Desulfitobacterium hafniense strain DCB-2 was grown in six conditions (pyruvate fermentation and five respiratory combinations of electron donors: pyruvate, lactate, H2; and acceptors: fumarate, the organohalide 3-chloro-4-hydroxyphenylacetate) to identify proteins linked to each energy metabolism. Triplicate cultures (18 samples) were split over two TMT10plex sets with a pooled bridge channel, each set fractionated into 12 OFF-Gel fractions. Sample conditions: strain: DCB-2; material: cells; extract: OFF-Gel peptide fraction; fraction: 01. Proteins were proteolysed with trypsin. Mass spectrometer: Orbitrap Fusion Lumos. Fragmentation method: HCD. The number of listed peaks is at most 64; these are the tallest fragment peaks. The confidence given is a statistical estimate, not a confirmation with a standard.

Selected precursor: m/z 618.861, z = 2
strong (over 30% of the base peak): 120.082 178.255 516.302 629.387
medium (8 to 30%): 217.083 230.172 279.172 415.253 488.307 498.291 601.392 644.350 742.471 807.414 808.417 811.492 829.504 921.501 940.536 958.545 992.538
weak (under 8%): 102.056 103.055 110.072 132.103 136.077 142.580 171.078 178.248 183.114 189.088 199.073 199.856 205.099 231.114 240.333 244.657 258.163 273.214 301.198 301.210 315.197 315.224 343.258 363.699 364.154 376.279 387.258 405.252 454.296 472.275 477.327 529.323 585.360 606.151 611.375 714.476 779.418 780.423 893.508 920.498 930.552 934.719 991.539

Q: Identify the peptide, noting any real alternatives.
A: [+229.1629]-ANTIISEFL
Confidence: very high

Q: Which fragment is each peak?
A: 120.082 imm(F), 516.302 b3, 629.387 b4, 742.471 b5, 811.492 b6-H2O, 230.172 cleaved tag, 829.504 b6, 601.392 a4, 488.307 a3, 415.253 b2, 279.172 y2, 958.545 b7, 498.291 b3-H2O, 217.083 SE internal, 940.536 b7-H2O, 930.552 a7, 611.375 b4-H2O, 102.056 imm(E), 301.210 b1, 189.088 SE-CO internal, 132.103 y1, 273.214 a1, 714.476 a5, 387.258 a2, 364.154 SEF internal, 199.073 SE-H2O internal

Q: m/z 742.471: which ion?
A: m/z: 742.471 | Ion: b5 | Description: the first 5 residues (ANTII), charge 1+